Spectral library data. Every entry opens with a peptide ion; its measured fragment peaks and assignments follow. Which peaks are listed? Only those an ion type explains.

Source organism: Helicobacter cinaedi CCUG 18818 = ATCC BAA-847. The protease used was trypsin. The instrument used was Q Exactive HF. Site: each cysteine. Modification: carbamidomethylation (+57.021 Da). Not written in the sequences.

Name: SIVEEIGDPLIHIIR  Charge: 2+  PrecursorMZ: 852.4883
```
173.128[27] a2+
175.119[7] y1+
201.123[32] b2+
229.118[17] internal-VE
241.082[2] internal-EE-H2O
251.150[1] internal-IH
259.092[8] internal-EE
282.180[3] b3-H2O+
286.140[3] internal-IGD
288.202[5] y2+
300.191[12] b3+
326.171[2] internal-DPL
354.165[1] internal-EEI-H2O
358.161[16] internal-VEE
372.178[2] internal-EEI
401.236[2] a4+
401.287[4] y3+
411.225[3] b4-H2O+
429.235[9] b4+
431.287[4] y7++
461.289[2] internal-PLIH
471.243[2] internal-IVEE
521.316[2] y4-NH3+
530.283[3] a5+
538.346[17] y4+
540.265[5] b5-H2O+
558.277[8] b5+
573.852[3] y10++
651.430[5] y5+
671.359[1] b6+
687.456[2] internal-PLIHII
764.513[2] y6+
844.543[3] y7-NH3+
861.566[100] y7+
976.598[8] y8+
1033.615[44] y9+
1146.705[19] y10+
1275.740[11] y11+
1404.782[12] y12+
1503.857[4] y13+
```
Reliability: confident

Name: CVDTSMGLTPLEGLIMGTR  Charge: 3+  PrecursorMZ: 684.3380
```
104.053[10] imm(M)
183.149[45] internal-PL-CO
211.145[23] internal-PL
232.112[30] a2+
260.107[17] b2+
333.190[29] y3+
340.186[14] internal-PLE
464.233[30] y4+
543.799[20] y10++
577.307[26] y5+
747.423[69] y7+
751.282[15] b7+
876.459[51] y8+
989.533[20] y9+
1086.600[100] y10+
```
Reliability: confident

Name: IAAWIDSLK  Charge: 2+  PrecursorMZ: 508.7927
```
129.102[37] y1-H2O+
130.086[14] y1-NH3+
147.113[29] y1+
157.133[100] a2+
159.092[43] imm(W)
173.129[8] internal-SL-CO
185.129[95] b2+
201.124[11] internal-SL
230.128[18] internal-AW-CO
256.165[12] b3+
258.123[33] internal-AW
260.197[12] y2+
272.176[8] internal-WI-CO
298.141[11] internal-IDS-H2O
300.170[10] internal-WI
316.150[13] internal-IDS
329.160[20] internal-AAW
347.229[45] y3+
372.699[8] y6-NH3++
415.195[9] internal-WID
442.245[7] b4+
462.256[48] y4+
486.232[6] internal-AWID
502.229[11] internal-WIDS
575.341[64] y5+
761.420[48] y6+
832.455[96] y7+
903.493[72] y8+
```
Reliability: confident

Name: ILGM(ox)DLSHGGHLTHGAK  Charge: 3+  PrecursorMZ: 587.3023
```
110.071[19] imm(H)
129.102[11] y1-H2O+
130.086[5] y1-NH3+
147.113[8] y1+
195.088[7] internal-HG
199.180[100] a2+
205.063[4] internal-GM(ox)
218.149[5] y2+
227.175[22] b2+
263.070[4] internal-M(ox)D
275.171[25] y3+
284.197[5] b3+
320.090[17] internal-GM(ox)D
394.219[5] y4-H2O+
412.229[21] y4+
433.174[8] internal-LGM(ox)D
507.765[18] y10++
513.277[22] y5+
551.281[16] y11++
607.824[22] y12++
626.362[12] y6+
665.334[22] y13++
735.365[84] y15-CH4SO++
738.854[7] y14++
758.355[13] y15-H2O++
763.421[8] y7+
767.365[74] y15++
791.908[30] y16-CH4SO++
814.903[4] y16-H2O++
820.439[9] y8+
823.906[30] y16++
877.462[38] y9+
1014.523[22] y10+
1101.557[24] y11+
1329.658[4] y13+
```
Reliability: confident

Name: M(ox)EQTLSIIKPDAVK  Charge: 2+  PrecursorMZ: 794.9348
```
101.071[10] imm(Q)
129.102[24] y1-H2O+
130.086[12] y1-NH3+
143.118[5] internal-AV-CO
147.113[21] y1+
171.112[9] internal-AV
201.124[6] internal-LS
212.104[9] internal-QT-H2O
213.087[12] b2-CH4SO+
230.113[11] internal-QT
242.187[8] internal-IK
246.182[8] y2+
249.092[17] a2+
259.075[12] b2-H2O+
277.085[31] b2+
284.124[16] internal-PDA
296.197[4] internal-LSI-H2O
314.209[4] internal-LSI
317.219[16] y3+
341.145[28] b3-CH4SO+
383.193[19] internal-PDAV
405.144[41] b3+
412.220[10] internal-KPDA
442.193[6] b4-CH4SO+
488.181[28] b4-H2O+
506.190[19] b4+
511.287[23] y5-H2O+
529.298[100] y5+
601.266[10] b5-H2O+
619.278[6] b5+
639.380[12] y6-H2O+
647.890[7] y12-H2O++
648.384[9] y12-NH3++
656.895[5] y12++
657.394[45] y6+
688.301[8] b6-H2O+
762.933[13] prec-CH4SO++
770.477[40] y7+
883.562[24] y8+
970.593[86] y9+
1083.679[36] y10+
1184.724[35] y11+
1295.747[8] y12-NH3+
1312.796[9] y12+
```
Reliability: confident

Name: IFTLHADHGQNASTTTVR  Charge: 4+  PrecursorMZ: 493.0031
```
110.072[43] imm(H)
120.081[79] imm(F)
158.093[11] y1-NH3+
175.120[51] y1+
186.088[13] internal-GQ
209.104[13] internal-HA
221.128[16] internal-FT-CO
233.165[89] a2+
249.123[14] internal-FT
257.161[11] y2-NH3+
261.160[36] b2+
274.187[28] y2+
324.132[15] internal-HAD
344.197[17] b3-H2O+
352.199[11] internal-TLH
362.207[17] b3+
375.235[81] y3+
476.283[100] y4+
560.781[25] b10++
577.331[95] y5+
608.791[12] b11-H2O++
609.294[14] b11-NH3++
617.802[48] b11++
653.320[19] b12++
664.363[81] y6+
735.405[15] y7+
849.436[13] y8+
```
Reliability: confident